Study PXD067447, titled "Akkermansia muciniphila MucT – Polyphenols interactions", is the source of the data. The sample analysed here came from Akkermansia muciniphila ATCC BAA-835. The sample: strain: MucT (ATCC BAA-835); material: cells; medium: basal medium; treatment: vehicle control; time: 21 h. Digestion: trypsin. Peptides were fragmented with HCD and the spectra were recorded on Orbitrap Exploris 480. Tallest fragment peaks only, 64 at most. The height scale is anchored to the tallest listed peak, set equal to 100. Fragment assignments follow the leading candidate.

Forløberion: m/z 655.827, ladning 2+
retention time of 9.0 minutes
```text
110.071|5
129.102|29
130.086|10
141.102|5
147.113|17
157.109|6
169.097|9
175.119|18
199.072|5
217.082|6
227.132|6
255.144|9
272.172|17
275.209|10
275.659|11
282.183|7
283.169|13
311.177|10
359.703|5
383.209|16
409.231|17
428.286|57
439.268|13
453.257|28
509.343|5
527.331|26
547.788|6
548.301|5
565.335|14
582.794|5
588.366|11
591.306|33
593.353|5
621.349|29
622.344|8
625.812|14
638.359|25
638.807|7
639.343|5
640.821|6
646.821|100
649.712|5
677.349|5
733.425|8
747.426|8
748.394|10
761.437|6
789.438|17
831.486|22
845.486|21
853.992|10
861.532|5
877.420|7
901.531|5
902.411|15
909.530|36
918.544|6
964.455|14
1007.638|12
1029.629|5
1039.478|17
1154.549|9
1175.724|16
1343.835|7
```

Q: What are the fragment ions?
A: 646.821 precursor-H2O++; 591.306 y10++; 175.119 y1; 1039.478 b9; 409.231 y3; 272.172 y2; 383.209 y6++; 902.411 b8; 565.335 y4; 964.455 y8-NH3; 748.394 y6-NH3; 255.144 y2-NH3; 877.420 y7-NH3; 547.788 y9++; 157.109 y1-H2O; 217.082 b2; 582.794 y10-NH3++; 548.301 y4-NH3; 199.072 b2-H2O; 110.071 imm(H); 677.349 y5-NH3

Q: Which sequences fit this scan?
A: ESLSEAERHPR
Est. probability: 99%
Alternative assignments: none close
Likely interfering peptide: RAPQPAPAPAPSRPVPVKK, charge 3, m/z 655.39; its peaks: 147.113 y1; 275.209 y2; 453.257 b4; 621.349 b6; 789.438 b8; 1007.638 y9; 1175.724 y11